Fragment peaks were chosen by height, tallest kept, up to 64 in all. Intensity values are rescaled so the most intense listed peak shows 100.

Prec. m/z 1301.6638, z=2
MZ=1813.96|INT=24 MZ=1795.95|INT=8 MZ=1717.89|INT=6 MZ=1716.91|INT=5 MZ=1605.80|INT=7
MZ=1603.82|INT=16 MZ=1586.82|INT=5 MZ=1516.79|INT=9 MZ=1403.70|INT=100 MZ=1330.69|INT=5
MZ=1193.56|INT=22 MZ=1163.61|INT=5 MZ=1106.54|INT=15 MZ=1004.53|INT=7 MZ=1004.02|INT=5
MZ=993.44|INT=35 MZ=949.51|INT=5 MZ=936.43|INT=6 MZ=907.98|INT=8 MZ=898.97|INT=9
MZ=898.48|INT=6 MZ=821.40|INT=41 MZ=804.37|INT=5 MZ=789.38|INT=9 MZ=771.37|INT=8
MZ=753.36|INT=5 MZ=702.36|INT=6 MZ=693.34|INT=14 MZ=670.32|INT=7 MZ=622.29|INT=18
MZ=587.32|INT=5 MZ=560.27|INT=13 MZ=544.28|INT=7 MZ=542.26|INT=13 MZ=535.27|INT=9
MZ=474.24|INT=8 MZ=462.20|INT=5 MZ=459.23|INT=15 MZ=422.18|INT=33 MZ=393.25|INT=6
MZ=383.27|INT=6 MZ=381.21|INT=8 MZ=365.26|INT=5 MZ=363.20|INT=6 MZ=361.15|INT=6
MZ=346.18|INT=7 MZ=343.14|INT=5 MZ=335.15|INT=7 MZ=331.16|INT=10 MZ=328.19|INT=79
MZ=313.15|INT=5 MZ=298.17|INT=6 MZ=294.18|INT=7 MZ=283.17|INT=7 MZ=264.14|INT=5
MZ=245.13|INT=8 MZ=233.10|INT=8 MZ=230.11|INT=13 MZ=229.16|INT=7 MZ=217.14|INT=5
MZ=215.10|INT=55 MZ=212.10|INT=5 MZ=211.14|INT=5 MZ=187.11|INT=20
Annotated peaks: 298.17 is int(PLS), 313.15 is int(TQT-H2O), 331.16 is int(TQT), 335.15 is y(2)+, 343.14 is int(MTQ-H2O), 346.18 is int(LMT), 361.15 is int(MTQ), 422.18 is y(3)+, 462.20 is int(MTQT), 474.24 is int(LMTQ), 535.27 is y(4)+, 622.29 is y(5)+, 693.34 is y(6)+, 702.36 is b(6)+, 804.37 is y(7)-NH3+, 821.40 is y(7)+, 936.43 is y(8)+, 993.44 is y(9)+, 1106.54 is y(10)+, 1193.56 is y(11)+
Putative peptide: DILMTQTPLSLPVSLGDQASISC(+57.02)R (strong)
Theoretical neutral mass: 2601.3142 Da; Intensity explained: 32%; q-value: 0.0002; Precursor neutral mass: 2601.313 Da

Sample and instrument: Cleaved with trypsin. The spectra come from Q Exactive HF, and fragmentation was by HCD.